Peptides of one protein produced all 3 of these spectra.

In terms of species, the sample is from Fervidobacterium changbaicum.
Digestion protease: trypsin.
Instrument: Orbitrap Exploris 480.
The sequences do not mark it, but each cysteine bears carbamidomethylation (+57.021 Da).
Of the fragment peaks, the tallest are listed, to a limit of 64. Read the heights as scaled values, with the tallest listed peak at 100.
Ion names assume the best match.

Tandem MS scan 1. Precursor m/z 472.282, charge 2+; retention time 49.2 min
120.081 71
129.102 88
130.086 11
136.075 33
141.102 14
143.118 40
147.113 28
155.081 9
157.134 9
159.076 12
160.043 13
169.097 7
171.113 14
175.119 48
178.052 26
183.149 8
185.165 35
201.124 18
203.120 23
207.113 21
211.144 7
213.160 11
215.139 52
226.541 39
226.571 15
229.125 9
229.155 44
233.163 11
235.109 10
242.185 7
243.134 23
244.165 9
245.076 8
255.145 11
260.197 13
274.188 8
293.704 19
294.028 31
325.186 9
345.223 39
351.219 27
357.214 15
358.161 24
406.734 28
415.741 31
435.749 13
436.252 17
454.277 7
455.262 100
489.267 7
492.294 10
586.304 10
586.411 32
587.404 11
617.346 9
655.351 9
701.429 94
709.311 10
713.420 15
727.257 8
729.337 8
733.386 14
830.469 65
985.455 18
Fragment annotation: 175.119 y1, 215.139 a2, 243.134 b2, 274.188 y2, 293.704 y5++, 345.223 y3, 351.219 y6++, 357.214 internal DLK, 358.161 b3, 406.734 y7-H2O++, 415.741 y7++, 586.411 y5, 701.429 y6, 830.469 y7
Best hit: IEDLKAVR
Certainty: 98%

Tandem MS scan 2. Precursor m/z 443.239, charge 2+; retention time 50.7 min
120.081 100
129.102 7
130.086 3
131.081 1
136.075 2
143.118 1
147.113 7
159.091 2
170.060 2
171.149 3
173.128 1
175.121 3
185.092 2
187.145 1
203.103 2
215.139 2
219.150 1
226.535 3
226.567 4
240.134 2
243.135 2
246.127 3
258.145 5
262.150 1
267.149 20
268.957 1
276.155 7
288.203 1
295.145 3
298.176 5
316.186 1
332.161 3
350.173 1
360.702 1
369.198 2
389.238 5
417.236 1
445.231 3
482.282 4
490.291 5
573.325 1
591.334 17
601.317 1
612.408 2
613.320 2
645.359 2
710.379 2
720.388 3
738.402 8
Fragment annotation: 120.081 Imm-F, 129.102 y1-H2O, 130.086 y1-NH3, 147.113 y1, 185.092 internal TT-H2O, 187.145 internal TL-CO, 203.103 internal TT, 215.139 internal TL, 243.135 internal LE, 258.145 y2-H2O, 267.149 a2, 276.155 y2, 295.145 b2, 298.176 internal TTL-H2O, 316.186 internal TTL, 332.161 internal FTT-H2O, 350.173 internal FTT, 360.702 y6-H2O++, 389.238 y3, 445.231 internal TTLE, 490.291 y4, 573.325 y5-H2O, 591.334 y5, 720.388 y6-H2O, 738.402 y6
Best hit: FFTTLEK
Certainty: 99%

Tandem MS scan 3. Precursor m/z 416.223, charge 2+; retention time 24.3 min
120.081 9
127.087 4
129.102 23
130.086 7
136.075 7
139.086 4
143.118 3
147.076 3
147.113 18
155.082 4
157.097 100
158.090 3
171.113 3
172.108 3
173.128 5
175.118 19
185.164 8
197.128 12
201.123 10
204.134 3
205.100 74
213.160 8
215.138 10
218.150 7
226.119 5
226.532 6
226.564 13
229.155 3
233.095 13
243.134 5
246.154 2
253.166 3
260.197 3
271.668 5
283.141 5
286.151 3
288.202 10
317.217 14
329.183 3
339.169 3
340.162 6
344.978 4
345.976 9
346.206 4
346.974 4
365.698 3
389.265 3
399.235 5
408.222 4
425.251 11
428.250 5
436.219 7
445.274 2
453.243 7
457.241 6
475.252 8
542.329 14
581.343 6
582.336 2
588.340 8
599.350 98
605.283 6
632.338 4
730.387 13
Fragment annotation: 129.102 y1-H2O, 130.086 y1-NH3, 147.113 y1, 205.100 a2, 233.095 b2, 260.197 y2, 271.668 y5++, 283.141 internal GPQ, 317.217 y3, 340.162 internal GPQG, 365.698 y7++, 428.250 y4-NH3, 445.274 y4, 542.329 y5, 599.350 y6, 730.387 y7
Best hit: TMGPQGLK
Certainty: 99%

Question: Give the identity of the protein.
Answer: Probable glycine dehydrogenase (decarboxylating) subunit 1 (gcvPA, A0ABX5QQR5).

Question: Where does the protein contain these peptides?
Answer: IEDLKAVR (217-224), FFTTLEK (276-282), TMGPQGLK (341-348).

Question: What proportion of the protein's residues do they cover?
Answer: Covered: 23 of 441 residues = 5%.